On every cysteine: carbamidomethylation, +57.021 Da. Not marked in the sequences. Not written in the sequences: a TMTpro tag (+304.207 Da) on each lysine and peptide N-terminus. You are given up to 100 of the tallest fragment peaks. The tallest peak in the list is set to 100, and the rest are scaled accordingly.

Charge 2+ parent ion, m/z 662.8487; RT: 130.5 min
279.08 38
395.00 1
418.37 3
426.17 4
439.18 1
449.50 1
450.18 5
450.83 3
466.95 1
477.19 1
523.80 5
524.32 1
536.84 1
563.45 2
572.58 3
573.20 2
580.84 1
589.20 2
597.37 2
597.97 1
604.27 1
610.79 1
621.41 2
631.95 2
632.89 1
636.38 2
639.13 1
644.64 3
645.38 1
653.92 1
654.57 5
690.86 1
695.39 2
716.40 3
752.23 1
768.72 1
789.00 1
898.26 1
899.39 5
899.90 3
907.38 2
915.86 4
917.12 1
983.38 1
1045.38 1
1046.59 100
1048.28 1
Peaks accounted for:
279.08  y2
418.37  b1
426.17  y3
899.39  b5
907.38  y7
1046.59  b6
Top candidate: IYGNFFPY - 0.95
Modifications: only the fixed ones; Theoretical neutral mass: 1323.6824 Da; Precursor mass error: +0.3 ppm; Intensity explained: 66%; Cleavages seen: 3 of 7; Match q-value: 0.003; From protein: Neurocalcin-delta (Ncald, Q91X97); Position in protein: 51-58; Organism: Mus musculus

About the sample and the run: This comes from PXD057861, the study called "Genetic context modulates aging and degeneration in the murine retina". Organism of origin: Mus musculus. Experimental condition: material: retina; mixed conditions: nine mouse strains at 4, 12 and 18 months, both sexes, plus pooled carrier channel. Proteins were cut into peptides with trypsin. Measured on Orbitrap Eclipse (CID). Fragment m/z values are accurate only to about 0.5.